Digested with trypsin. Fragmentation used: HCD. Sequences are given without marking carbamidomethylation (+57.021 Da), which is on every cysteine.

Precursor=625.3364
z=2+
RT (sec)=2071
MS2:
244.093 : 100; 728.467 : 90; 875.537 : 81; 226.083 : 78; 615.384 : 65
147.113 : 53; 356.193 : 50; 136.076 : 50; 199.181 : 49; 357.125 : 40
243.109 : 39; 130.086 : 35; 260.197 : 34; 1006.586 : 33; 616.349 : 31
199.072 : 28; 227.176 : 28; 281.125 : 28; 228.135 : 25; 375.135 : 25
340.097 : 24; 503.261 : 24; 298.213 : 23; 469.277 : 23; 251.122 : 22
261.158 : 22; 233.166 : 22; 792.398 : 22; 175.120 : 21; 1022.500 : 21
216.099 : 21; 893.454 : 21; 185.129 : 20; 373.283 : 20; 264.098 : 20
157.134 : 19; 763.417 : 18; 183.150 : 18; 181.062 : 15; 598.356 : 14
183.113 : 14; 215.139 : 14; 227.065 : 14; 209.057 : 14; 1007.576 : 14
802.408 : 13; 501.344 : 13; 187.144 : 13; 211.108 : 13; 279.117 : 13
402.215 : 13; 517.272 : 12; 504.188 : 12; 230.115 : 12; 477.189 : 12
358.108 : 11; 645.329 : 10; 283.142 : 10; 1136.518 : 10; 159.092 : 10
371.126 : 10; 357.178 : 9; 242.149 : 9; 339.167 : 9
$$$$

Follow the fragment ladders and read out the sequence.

Taking the precursor at m/z 625.3364 with its charge of 2+, we get a neutral mass of 1248.658 Da.

y ladder (C-terminus first), start = water + proton (19.018):
y1 147.113: +128.095 = K
y2 260.197: +113.084 = L/I
y3 373.283: +113.086 = L/I
y4 501.344: +128.061 = Q
y5 615.384: +114.040 = N
y6 728.467: +113.083 = L/I
y7 875.537: +147.070 = F
y8 1006.586: +131.049 = M
Difference between MH+ and the last y ion: 243.08 = a gap, perhaps D + Q, or E + N

b series (read from the N-terminus; start 1.007, a proton):
b2 244.093: +243.086 = a gap, perhaps D + Q, or E + N, or G + W
b3 375.135: +131.042 = M

From these steps alone: {243.086}MFLNQLLK. Read L as L or I.

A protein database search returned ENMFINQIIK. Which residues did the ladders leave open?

243.086 = EN (calculated 243.086)
The peptide's calculated mass is 1248.654 Da.

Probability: 99%
Matched peaks: 130.086 = y1-NH3 | 147.113 = y1 | 199.181 = int. II-CO | 216.099 = a2 | 226.083 = b2-H2O | 227.065 = b2-NH3 | 227.176 = int. II | 228.135 = int. IN | 233.166 = int. FI-CO | 242.149 = int. QI | 243.109 = int. NQ | 244.093 = b2 | 251.122 = int. MF-CO | 260.197 = y2 | 261.158 = int. FI | 279.117 = int. MF | 356.193 = int. INQ | 357.125 = b3-H2O | 358.108 = b3-NH3 | 373.283 = y3 | 375.135 = b3 | 469.277 = int. INQI | 501.344 = y4 | 503.261 = int. FINQ | 504.188 = b4-H2O | 598.356 = y5-NH3 | 615.384 = y5 | 728.467 = y6 | 875.537 = y7 | 1006.586 = y8